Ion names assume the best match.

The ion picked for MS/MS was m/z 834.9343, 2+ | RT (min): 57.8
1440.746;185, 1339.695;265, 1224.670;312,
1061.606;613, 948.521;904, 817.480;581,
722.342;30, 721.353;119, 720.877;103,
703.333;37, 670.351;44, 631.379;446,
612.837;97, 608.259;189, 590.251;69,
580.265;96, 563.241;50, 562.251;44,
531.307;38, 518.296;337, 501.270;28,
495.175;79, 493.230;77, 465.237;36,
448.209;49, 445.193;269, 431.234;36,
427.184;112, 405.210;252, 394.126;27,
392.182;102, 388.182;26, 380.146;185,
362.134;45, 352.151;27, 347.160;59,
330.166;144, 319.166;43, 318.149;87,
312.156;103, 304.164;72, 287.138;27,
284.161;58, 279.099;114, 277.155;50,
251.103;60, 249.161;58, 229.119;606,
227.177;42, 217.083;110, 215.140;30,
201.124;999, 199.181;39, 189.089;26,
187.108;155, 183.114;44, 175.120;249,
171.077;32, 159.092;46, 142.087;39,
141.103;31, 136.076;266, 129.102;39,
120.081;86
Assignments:
- y1, 175.120
- y2, 304.164
- y3, 405.210
- y4, 518.296
- y5, 631.379
- y6, 817.480
- y7, 948.521
- y8, 1061.606
- y8²⁺, 531.307
- y9, 1224.670
- y9²⁺, 612.837
- y10, 1339.695
- y10²⁺, 670.351
- y11, 1440.746
- y11²⁺, 720.877
- b2, 229.119
- b3, 330.166
- b4, 445.193
- b5, 608.259
- y2-NH3, 287.138
- y3-NH3, 388.182
- y4-NH3, 501.270
- b3-H2O, 312.156
- b4-H2O, 427.184
- b5-H2O, 590.251
- b6-H2O, 703.333
- a2, 201.124
- a5, 580.265
- int(TD-CO), 189.089
- int(IL-CO), 199.181
- int(LT), 215.140
- int(TD), 217.083
- int(IL), 227.177
- int(YL-CO), 249.161
- int(DY-CO), 251.103
- int(YL), 277.155
- int(DY), 279.099
- int(MK[+58.0055]), 318.149
- int(TDY-H2O), 362.134
- int(TDY), 380.146
- int(DYL), 392.182
- int(LMK[+58.0055]), 431.234
- int(LTDY), 493.230
- immonium Y, 136.076
Candidate sequences:
* DLTDYLMK[+58.0055]ILTER, 0.75

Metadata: The sample was prepared from Homo sapiens. For digestion, trypsin was used. Acquisition details: instrument Orbitrap Fusion, fragmentation HCD.